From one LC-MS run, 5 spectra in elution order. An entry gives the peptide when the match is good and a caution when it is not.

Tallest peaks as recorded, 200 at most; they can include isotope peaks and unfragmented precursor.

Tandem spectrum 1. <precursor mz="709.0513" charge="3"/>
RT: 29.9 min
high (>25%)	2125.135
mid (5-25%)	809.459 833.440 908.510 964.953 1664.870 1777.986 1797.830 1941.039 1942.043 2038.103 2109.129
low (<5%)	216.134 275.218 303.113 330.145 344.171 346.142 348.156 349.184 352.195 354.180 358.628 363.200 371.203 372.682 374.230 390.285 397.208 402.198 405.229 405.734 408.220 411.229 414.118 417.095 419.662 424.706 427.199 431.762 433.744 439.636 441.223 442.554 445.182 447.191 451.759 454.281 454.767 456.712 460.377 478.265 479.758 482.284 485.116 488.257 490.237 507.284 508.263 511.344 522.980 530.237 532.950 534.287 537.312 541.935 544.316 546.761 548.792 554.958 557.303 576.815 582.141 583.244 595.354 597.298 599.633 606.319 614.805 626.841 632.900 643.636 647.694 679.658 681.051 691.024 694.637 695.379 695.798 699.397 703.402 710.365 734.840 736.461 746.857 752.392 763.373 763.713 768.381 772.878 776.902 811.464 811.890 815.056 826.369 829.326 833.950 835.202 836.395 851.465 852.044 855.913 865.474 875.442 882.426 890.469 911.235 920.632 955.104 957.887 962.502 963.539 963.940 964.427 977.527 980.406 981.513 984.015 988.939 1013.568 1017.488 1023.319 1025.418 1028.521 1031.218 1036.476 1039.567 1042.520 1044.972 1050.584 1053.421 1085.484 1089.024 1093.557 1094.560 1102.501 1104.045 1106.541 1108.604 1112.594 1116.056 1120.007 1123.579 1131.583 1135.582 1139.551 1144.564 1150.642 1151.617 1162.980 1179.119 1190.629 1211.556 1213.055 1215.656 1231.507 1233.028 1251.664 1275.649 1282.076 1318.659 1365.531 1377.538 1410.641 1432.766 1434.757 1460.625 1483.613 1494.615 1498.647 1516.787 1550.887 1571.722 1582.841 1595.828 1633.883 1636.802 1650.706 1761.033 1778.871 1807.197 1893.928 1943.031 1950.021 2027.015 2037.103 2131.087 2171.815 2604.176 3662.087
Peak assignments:
  216.134 y2-18
  330.145 b3-18
  348.156 b3
  372.682 b6-17^2
  488.257 b8^2
  507.284 y8^2
  537.312 internal K[Carbamidomethyl]ITH
  736.461 y6
  962.502 y15-17^2
  981.513 b16-17^2
  1013.568 y8
  1112.594 b9
  1150.642 y9
  1251.664 y10
  1275.649 b10
  1664.870 y13
  1777.986 y14
  1941.039 y15
  1942.043 y15 isotope
  1943.031 y15 2nd isotope
  2038.103 y16
  2125.135 prec
Best hit: SPYIDK[Carbamidomethyl]ITHYNYLILSK
Conf.: 40%
Other contenders: SPYID[Carbamidomethyl]KITHYNYLILSK [15%]; other [45%]
The site of the modification is ambiguous.

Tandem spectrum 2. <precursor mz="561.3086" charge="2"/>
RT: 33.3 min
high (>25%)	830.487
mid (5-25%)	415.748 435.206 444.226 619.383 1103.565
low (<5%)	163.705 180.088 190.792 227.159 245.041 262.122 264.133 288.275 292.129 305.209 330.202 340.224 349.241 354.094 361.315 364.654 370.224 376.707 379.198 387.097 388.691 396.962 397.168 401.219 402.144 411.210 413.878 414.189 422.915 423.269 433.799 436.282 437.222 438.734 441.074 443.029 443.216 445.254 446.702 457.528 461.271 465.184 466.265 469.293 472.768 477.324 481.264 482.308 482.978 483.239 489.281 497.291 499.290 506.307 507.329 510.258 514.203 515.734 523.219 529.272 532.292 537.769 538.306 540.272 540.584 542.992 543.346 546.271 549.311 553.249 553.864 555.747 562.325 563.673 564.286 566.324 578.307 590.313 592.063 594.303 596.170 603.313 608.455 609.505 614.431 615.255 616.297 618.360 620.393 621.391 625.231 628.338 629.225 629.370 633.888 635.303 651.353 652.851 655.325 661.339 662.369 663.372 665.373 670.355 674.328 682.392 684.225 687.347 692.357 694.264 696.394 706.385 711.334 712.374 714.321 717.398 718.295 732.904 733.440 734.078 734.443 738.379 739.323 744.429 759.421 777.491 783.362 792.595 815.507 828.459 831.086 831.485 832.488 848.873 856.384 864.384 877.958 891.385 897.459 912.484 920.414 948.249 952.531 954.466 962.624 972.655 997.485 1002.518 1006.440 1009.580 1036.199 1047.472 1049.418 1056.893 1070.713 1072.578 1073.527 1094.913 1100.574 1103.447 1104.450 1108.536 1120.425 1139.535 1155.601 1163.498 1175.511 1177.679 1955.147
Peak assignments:
  264.133 a2
  292.129 b2
  415.748 y7^2
  489.281 y8^2
  506.307 y4
  619.383 y5
  687.347 b6
  733.440 y6
  734.443 y6 isotope
  830.487 y7
  831.485 y7 isotope
  832.488 y7 2nd isotope
Best hit: [Carbamidomethyl]-SFPNLAFIR
Conf.: 60%
Other contenders: other [40%]

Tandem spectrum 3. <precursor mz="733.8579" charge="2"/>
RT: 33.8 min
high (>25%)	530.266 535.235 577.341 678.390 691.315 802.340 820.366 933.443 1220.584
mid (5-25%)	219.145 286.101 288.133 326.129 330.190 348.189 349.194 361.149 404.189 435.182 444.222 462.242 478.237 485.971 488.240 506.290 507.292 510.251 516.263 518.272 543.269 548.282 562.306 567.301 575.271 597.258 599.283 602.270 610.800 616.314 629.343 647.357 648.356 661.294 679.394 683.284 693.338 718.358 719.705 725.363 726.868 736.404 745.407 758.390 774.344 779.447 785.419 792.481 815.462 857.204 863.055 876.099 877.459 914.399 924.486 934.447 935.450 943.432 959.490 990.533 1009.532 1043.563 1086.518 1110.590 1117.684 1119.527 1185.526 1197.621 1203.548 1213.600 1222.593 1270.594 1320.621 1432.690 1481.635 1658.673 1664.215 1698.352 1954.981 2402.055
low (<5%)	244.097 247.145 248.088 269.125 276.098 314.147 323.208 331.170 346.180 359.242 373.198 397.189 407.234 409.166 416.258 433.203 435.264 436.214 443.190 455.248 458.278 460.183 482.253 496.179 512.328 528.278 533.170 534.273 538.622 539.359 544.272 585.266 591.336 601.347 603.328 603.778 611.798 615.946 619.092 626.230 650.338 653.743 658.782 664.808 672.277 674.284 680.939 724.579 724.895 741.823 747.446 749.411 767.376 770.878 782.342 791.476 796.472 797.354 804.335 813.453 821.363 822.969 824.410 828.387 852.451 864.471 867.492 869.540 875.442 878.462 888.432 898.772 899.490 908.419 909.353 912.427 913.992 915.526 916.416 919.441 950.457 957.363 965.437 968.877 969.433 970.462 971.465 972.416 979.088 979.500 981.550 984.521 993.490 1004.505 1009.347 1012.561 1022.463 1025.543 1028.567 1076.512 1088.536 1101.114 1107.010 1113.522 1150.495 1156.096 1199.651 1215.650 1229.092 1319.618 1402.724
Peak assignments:
  219.145 a2
  247.145 b2
  248.088 y2
  348.189 b3
  404.189 y3
  516.263 b4-18
  530.266 internal TWIE
  534.273 b4
  535.235 y4
  602.270 y10-17^2
  610.800 y10^2
  629.343 b5-18
  647.357 b5
  674.284 y6-17
  691.315 y6
  758.390 b6-18
  802.340 y7-18
  820.366 y7
  821.363 y7 isotope
  916.416 y8-17
  933.443 y8
  934.447 y8 isotope
  935.450 y8 2nd isotope
  1119.527 y9
  1203.548 y10-17
  1220.584 y10
  1319.618 y11
  1320.621 y11 isotope
Best hit: FVTWIEGVMRNN[Deamidated]
Conf.: 55%
Other contenders: FVTWIEGVMRN[Deamidated]N [45%]
The site of the modification is ambiguous.
Taxon: Homo sapiens

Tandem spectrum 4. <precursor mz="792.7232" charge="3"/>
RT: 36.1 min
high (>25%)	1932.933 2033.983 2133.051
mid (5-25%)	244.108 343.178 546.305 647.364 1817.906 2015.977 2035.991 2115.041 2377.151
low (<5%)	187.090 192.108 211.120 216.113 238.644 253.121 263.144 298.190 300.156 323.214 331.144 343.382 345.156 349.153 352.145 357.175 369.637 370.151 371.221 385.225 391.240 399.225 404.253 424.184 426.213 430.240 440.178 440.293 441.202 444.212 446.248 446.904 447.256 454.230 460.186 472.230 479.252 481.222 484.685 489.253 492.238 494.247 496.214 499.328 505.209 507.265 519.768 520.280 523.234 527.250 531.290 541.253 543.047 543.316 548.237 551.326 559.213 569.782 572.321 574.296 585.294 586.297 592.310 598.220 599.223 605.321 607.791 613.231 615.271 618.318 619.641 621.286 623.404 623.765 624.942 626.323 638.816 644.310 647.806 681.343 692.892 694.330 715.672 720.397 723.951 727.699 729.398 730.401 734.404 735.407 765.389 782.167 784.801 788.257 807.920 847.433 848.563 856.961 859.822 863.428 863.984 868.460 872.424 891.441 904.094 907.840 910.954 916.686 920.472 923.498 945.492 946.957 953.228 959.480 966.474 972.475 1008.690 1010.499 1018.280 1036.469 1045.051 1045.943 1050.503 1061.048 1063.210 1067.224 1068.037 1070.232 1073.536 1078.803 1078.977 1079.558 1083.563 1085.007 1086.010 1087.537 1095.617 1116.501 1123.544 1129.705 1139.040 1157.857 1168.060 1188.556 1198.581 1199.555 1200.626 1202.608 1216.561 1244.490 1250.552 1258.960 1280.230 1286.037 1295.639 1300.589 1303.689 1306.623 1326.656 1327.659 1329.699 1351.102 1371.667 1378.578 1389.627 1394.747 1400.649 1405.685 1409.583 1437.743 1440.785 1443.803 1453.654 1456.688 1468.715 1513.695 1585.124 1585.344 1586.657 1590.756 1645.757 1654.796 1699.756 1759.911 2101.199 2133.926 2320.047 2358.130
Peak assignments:
  216.113 a2
  244.108 b2
  343.178 b3
  426.213 b4-18
  447.256 y3
  520.280 internal LKDY
  647.364 y5
  734.404 y6
  735.407 y6 isotope
  872.424 y14-17^2
  920.472 y7
  1050.503 b10
  1083.563 y8
  1198.581 y9
  1326.656 y10
  1327.659 y10 isotope
  1456.688 b13
  1817.906 y15
  1932.933 y16
  2015.977 y17-18
  2033.983 y17
  2115.041 b18
  2133.051 y18
Best hit: GWVTDGFSSLKDYWSTVK[Carbamidomethyl]DK
Conf.: 45%
Other contenders: GWVTDGFSSLKDYWSTVKD[Carbamidomethyl]K [25%]; GWVTDGFSSLKDYWSTVKDK[Carbamidomethyl] [5%]; other [25%]
The site of the modification is ambiguous.

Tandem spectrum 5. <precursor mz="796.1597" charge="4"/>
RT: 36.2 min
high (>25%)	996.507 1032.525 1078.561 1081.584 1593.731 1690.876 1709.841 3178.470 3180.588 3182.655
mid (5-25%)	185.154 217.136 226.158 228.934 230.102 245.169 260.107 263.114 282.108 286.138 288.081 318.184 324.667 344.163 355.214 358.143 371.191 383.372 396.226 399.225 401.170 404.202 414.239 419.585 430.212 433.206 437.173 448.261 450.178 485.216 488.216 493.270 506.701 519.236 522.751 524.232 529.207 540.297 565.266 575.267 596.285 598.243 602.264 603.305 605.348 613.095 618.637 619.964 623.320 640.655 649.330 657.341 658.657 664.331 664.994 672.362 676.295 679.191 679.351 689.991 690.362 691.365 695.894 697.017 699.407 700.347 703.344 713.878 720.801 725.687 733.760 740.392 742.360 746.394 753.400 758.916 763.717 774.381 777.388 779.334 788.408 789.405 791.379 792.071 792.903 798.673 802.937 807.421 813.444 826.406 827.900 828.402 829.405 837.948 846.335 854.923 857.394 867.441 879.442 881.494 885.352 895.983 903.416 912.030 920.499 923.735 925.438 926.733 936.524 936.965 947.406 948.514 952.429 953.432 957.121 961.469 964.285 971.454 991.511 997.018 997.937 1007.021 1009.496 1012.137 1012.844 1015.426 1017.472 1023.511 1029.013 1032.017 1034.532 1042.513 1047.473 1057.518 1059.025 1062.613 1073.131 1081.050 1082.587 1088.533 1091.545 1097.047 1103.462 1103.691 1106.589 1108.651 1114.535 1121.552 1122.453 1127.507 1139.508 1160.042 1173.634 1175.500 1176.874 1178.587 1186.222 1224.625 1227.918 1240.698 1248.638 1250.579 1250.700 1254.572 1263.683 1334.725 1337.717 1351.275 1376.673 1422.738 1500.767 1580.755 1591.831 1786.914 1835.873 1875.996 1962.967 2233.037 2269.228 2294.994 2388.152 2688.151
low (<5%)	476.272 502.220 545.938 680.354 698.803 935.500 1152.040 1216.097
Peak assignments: none made
Best hit: unknown

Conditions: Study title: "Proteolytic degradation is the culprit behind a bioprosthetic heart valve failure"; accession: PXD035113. The biological material was derived from Homo sapiens. Leaflet tissue homogenised in T-PER with protease inhibitors, acetone precipitation, urea, DTT/iodoacetamide, trypsin digestion, C18 ZipTip desalting; nanoUHPLC C18 (Bruker Fifteen column), timsTOF Pro DDA-PASEF, positive mode. Proteins were digested with trypsin.